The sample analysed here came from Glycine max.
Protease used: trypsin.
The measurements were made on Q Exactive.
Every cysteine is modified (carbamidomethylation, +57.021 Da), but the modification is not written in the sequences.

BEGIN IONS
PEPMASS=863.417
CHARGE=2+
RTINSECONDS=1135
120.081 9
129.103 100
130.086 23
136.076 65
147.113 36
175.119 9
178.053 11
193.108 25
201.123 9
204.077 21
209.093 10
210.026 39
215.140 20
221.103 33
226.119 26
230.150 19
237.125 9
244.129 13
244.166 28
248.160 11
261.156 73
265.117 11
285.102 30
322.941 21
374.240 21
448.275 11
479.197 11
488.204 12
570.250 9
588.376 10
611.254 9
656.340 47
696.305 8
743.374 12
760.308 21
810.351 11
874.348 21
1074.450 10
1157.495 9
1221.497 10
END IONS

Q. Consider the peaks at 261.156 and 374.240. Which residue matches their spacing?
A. The peaks are 113.084 apart, matching leucine or isoleucine (L/I) with residue mass 113.084.

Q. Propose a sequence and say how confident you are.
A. HM(ox)DGFGVNTYTLINK
Conf.: 98%

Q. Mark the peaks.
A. 147.113 [y1]; 261.156 [y2]; 374.240 [y3]; 588.376 [y5]; 285.102 [b2]; 760.308 [b7]; 874.348 [b8]; 488.204 [b9++]; 129.103 [y1-H2O]; 130.086 [y1-NH3]; 244.129 [y2-NH3]; 221.103 [b2-CH4SO]; 810.351 [b8-CH4SO]; 479.197 [b9-H2O++]; 1221.497 [b11-H2O]; 611.254 [b11-H2O++]; 215.140 [internal TL]; 237.125 [internal TY-CO]; 265.117 [internal TY]; 120.081 [immonium F]; 136.076 [immonium Y]